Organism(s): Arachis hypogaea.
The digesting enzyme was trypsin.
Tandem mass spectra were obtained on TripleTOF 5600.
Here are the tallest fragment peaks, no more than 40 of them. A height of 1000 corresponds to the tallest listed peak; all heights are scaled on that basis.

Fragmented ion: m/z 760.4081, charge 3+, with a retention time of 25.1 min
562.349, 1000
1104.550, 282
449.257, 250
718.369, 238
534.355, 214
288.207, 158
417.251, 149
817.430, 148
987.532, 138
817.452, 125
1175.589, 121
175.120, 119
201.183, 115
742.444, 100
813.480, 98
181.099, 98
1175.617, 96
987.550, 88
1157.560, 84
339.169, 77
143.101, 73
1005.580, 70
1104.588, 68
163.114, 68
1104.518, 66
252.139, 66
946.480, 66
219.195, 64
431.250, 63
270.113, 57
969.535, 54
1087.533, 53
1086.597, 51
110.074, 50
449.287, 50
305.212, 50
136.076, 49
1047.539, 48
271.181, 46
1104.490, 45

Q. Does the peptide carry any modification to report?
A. Yes. On the peptide: an iTRAQ 8-plex tag on the N-terminus.

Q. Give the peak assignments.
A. y1 +R 175.120, y2 +I 288.207, y3 +E 417.251, y6 +SVD 718.369, y7 +V 817.452, y8 +E 946.480, y9 +T 1047.539, y10 +G 1104.550, y11 +A 1175.589, b3 +[iTRAQ8plex]-SGI 562.349, y2-NH3 271.181, y10-NH3 1087.533, y11-H2O 1157.560, b2-H2O 431.250, b5-H2O 742.444, b6-H2O 813.480, b8-H2O 987.550, b9-H2O 1086.597, a3 534.355, cleaved tag 305.212

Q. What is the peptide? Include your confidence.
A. [iTRAQ8plex]-SGIPTASSVAGTEVSVDEIR
Est. probability: 99%

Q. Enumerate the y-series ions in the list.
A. y1, y2, y3, y6, y7, y8, y9, y10 and y11.

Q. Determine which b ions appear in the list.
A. b3.